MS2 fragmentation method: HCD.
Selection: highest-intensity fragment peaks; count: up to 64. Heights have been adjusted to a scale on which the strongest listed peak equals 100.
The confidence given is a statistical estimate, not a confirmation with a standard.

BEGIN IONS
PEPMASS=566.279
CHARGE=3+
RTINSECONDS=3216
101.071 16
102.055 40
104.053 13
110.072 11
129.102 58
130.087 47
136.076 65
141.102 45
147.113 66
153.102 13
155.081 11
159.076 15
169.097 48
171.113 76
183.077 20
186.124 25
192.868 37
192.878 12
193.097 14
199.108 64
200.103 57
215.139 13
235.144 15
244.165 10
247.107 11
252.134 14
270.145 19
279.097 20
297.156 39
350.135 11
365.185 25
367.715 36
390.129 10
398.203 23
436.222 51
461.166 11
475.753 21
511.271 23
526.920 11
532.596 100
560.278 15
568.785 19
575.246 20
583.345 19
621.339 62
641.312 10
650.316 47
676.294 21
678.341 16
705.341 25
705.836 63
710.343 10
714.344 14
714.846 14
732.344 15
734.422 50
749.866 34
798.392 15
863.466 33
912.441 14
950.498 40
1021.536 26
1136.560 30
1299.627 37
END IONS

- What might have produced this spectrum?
  TPAQYDASELKASMKG
Assignment confidence: 0.99
Alternative assignments: none close

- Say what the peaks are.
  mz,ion
621.339,y6+
734.422,y7+
367.715,y7++
863.466,y8+
950.498,y9+
475.753,y9++
1021.536,y10+
511.271,y10++
1136.560,y11+
568.785,y11++
1299.627,y12+
650.316,y12++
714.344,y13++
749.866,y14++
798.392,y15++
532.596,y15+++
199.108,b2+
270.145,b3+
398.203,b4+
676.294,b6+
186.124,y2-H2O+
641.312,y12-H2O++
705.341,y13-H2O++
705.836,y13-NH3++
252.134,b3-H2O+
171.113,a2+
560.278,precursor-H2O+++
141.102,PA-CO internal
159.076,AS internal
169.097,PA internal
200.103,AQ internal
279.097,YD internal
297.156,PAQ internal
350.135,YDA internal
575.246,PAQYD internal
101.071,imm(Q)
102.055,imm(E)
104.053,imm(M)
136.076,imm(Y)
714.846,y13++ isotope